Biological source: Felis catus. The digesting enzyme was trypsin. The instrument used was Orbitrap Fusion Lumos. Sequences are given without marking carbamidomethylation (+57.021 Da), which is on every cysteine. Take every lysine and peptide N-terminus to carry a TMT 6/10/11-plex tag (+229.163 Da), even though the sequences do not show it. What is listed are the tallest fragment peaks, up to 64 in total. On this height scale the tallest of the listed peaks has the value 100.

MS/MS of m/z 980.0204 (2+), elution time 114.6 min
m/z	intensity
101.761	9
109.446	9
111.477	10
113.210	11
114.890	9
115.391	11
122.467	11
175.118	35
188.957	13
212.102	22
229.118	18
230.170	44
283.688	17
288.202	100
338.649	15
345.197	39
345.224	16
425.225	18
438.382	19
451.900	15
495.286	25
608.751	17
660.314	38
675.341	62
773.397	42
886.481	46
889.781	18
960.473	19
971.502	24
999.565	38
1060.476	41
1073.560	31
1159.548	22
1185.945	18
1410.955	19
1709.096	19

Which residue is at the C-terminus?
It is arginine (R).

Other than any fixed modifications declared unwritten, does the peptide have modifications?
No modification to report.

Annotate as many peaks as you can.
175.118 y1+
288.202 y2+
675.341 y6+
960.473 y9+
1073.560 y10+
345.197 b1+
660.314 b4+
773.397 b5+
886.481 b6+
999.565 b7+
971.502 precursor-NH3++
229.118 internal DI
230.170 whole tag

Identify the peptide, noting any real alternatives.
DNSNIILLGDSQGDIR 0.99

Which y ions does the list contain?
y1, y2, y6, y9 and y10.

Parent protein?
5'-nucleotidase (NT5C3A, A0ABI7WGX9), residues 263 to 278.